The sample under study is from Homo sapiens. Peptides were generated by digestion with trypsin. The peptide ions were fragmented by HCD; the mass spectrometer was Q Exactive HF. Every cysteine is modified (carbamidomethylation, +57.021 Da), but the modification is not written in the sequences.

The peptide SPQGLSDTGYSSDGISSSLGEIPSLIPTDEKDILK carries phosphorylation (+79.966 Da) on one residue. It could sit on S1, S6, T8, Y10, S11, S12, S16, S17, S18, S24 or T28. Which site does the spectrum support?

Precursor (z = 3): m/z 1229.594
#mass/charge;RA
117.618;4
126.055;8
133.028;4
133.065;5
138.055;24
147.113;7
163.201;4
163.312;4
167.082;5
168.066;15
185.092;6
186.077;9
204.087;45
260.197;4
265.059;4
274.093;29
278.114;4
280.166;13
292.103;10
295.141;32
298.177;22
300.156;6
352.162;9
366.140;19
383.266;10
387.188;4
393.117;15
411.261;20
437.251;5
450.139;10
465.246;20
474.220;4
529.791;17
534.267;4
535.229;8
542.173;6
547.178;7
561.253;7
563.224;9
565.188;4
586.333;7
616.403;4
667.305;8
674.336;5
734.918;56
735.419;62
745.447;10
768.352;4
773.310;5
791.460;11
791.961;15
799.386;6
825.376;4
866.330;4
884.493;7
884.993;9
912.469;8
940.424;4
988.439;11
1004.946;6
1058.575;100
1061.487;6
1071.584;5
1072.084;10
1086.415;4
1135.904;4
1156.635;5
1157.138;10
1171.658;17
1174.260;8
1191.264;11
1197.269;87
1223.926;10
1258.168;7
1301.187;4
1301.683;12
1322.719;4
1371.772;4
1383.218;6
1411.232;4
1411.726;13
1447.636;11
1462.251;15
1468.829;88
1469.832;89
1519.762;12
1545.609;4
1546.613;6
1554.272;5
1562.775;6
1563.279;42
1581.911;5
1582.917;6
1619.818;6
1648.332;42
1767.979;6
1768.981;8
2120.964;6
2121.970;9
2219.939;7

Position of the modification: S1. Written out: S[+79.9663]PQGLSDTGYSSDGISSSLGEIPSLIPTDEKDILK. The evidence from b3 at 393.117, b4 at 450.139 and b5 at 563.224 fits S1 and not S6. On the basis of b3 at 393.117, b4 at 450.139 and b5 at 563.224, the site that fits is S1, not T8. b3 at 393.117, b4 at 450.139 and b5 at 563.224: consistent with S1, not with Y10.

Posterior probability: 0.99
Interpreted peaks: {"1058.575": "y9", "1469.832": "y13 isotope", "1468.829": "y13", "735.419": "y13^2 isotope", "734.918": "y13^2", "295.141": "b3-98", "298.177": "internal-IPS", "465.246": "b5-98", "411.261": "internal-IPSL", "1171.658": "y10", "529.791": "y9^2", "791.961": "y14^2 isotope", "393.117": "b3", "1411.726": "y27^2 isotope", "280.166": "internal-IPS-18", "1301.683": "y25^2 isotope", "988.439": "b10-98", "791.460": "y14^2", "1447.636": "b15-98", "1072.084": "y20^2 isotope", "1157.138": "y22^2 isotope", "450.139": "b4", "745.447": "y6", "1223.926": "prec-17^3", "563.224": "b5", "352.162": "b4-98", "2121.970": "b22-98 isotope", "884.993": "y16^2 isotope", "1768.981": "y16 isotope", "535.229": "a5", "667.305": "b7-98", "586.333": "y10^2", "884.493": "y16^2", "147.113": "y1", "300.156": "internal-LGE", "1767.979": "y16", "1582.917": "y14 isotope", "2120.964": "b22-98", "1546.613": "b15 isotope", "1562.775": "y30^2", "167.082": "b2-98", "1581.911": "y14", "1071.584": "y20^2", "1554.272": "y30-17^2", "1156.635": "y22^2", "866.330": "b8", "1301.187": "y25^2", "1411.232": "y27^2", "387.188": "internal-SLGE", "1545.609": "b15", "616.403": "y5", "260.197": "y2", "1086.415": "b10", "825.376": "b9-98", "1371.772": "y12", "474.220": "internal-TDEK", "768.352": "b8-98", "265.059": "b2"}